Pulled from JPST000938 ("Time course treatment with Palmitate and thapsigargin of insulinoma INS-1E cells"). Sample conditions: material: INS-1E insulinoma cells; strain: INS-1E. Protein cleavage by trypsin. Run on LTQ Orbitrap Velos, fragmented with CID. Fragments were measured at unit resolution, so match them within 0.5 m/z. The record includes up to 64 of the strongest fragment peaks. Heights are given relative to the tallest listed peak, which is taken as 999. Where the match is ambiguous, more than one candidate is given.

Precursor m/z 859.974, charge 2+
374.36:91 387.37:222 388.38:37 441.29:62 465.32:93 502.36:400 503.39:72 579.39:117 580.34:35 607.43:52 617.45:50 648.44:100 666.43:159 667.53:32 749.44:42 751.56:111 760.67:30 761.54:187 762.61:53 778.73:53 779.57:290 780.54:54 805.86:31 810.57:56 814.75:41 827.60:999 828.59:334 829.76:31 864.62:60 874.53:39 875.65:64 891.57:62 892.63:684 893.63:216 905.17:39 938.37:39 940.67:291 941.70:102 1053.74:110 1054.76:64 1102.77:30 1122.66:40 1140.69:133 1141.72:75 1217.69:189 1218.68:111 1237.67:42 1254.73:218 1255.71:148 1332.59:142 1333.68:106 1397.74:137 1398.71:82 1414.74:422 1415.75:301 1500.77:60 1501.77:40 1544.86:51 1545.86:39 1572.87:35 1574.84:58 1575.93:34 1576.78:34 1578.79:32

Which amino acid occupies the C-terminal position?
R, that is, arginine.

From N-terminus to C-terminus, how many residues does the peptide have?
It has 12 residues.

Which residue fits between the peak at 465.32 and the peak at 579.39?
Observed 114.07, residue mass 114.04, matched to asparagine (N).

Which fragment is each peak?
387.37: y_3 +IVR | 502.36: y_4 +D | 617.45: y_5 +D | 827.60: y_7 +PL | 940.67: y_8 +L | 1053.74: y_9 +L | 1140.69: y_10 +S | 1254.73: y_11 +N | 465.32: b_1 +[iTRAQ8plex]-C[Carbamidomethyl] | 579.39: b_2 +N | 666.43: b_3 +S | 779.57: b_4 +L | 892.63: b_5 +L | 1102.77: b_7 +PL | 1217.69: b_8 +D | 1544.86: b_11 +DIV | 810.57: y_7-NH3 | 1122.66: y_10-H2O | 648.44: b_3-H2O | 761.54: b_4-H2O | 874.53: b_5-H2O | 875.65: b_5-NH3 | 751.56: a_4 | 864.62: a_5 | 388.38: y_3 isotope | 503.39: y_4 isotope | 580.34: b_2 isotope | 667.53: b_3 isotope | 780.54: b_4 isotope | 828.59: y_7 isotope | 893.63: b_5 isotope | 941.70: y_8 isotope | 1054.76: y_9 isotope | 1141.72: y_10 isotope | 1218.68: b_8 isotope | 1255.71: y_11 isotope | 1545.86: b_11 isotope

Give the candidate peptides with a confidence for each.
[iTRAQ8plex]-C[Carbamidomethyl]NSLLPLDDIVR
Confidence: confident, 99%
Could also be: none in contention

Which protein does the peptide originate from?
Inositol 1,4,5-trisphosphate-gated calcium channel ITPR1 (Itpr1, P29994, Rattus norvegicus), residues 1397 to 1408 (shared; other genes: 1).